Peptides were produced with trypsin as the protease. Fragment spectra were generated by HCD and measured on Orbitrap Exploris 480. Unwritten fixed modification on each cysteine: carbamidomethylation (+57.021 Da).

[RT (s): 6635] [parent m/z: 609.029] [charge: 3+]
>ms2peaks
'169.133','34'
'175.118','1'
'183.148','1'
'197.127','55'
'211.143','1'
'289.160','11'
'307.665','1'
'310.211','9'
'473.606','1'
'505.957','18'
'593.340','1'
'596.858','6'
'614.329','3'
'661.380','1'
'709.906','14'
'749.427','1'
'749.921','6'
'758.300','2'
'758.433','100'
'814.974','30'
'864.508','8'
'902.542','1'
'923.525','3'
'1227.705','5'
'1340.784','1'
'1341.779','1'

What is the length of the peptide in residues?
17 residues long.

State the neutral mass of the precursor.
Computed: 1824.065 Da. Method: (m/z − 1.00728) × 3.

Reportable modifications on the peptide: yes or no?
No, there is none to report.

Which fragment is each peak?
{"175.118": "y1", "289.160": "y3", "307.665": "y6^2+", "923.525": "y9", "596.858": "y11^2+", "661.380": "y12^2+", "709.906": "y13^2+", "758.433": "y14^2+", "505.957": "y14^3+", "814.974": "y15^2+", "864.508": "y16^2+", "197.127": "b2", "310.211": "b3", "902.542": "b8", "749.427": "y14-H2O^2+", "749.921": "y14-NH3^2+", "169.133": "a2", "183.148": "internal IP-CO", "211.143": "internal IP", "593.340": "internal PPELR"}

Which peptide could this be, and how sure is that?
PVIPPELRPLVPLDGGR
Assignment confidence: secure, 99%
Not ruled out: none found